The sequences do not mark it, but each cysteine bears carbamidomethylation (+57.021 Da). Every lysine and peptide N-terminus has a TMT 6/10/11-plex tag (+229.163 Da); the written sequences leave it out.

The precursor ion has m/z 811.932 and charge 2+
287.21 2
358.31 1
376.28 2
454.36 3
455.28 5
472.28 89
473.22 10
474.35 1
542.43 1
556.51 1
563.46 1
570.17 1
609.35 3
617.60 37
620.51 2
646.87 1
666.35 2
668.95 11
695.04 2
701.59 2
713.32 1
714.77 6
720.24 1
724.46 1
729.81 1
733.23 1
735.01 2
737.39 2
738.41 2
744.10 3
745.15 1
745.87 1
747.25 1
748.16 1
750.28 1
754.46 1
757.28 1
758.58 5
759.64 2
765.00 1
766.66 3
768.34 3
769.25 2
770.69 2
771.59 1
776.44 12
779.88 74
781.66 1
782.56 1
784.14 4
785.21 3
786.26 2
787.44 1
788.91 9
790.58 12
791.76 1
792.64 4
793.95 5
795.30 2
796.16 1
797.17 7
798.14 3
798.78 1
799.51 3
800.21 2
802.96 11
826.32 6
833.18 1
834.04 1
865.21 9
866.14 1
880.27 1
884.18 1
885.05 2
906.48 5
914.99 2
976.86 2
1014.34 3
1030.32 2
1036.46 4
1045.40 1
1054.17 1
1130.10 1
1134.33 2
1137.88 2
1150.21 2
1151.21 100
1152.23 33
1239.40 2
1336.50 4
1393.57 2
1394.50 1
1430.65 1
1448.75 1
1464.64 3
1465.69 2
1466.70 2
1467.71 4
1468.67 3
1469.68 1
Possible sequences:
1. GPPQGCPLDPLSR	99%
PTMs: only the fixed ones
Calculated mass: 1621.8449 Da
Matched intensity: 50%
Bond coverage: 7 of 12
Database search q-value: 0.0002
Protein match: Uncharacterized protein KIAA1671 (KIAA1671, Q9BY89)
Protein positions: 877-889
Order not fixed by the main ion series: P3-Q4, P7-L8, P10-R13
Fragment annotation:
- 455.28: y4-NH3
- 472.28: y4
- 473.22: y4 13C
- 609.35: b4
- 666.35: b5
- 668.95: y12++
- 797.17: y7
- 798.14: y7 13C
- 802.96: precursor-H2O++
- 826.32: b6
- 906.48: b7-NH3
- 1014.34: y9
- 1036.46: b8
- 1151.21: b9
- 1152.23: b9 13C
- 1239.40: y11
- 1336.50: y12

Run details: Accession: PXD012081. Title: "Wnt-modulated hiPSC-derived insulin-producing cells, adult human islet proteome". Sample from Homo sapiens. Conditions of this sample: run type: fraction series; material: hiPSC-derived pancreatic endocrine cells and adult pancreatic islets (mixed in TMT pool); extract: basic pH reversed-phase peptide fraction. Proteins were proteolysed with trypsin. Instrument: Orbitrap Fusion, CID. Fragments were measured at unit resolution, so match them within 0.5 m/z.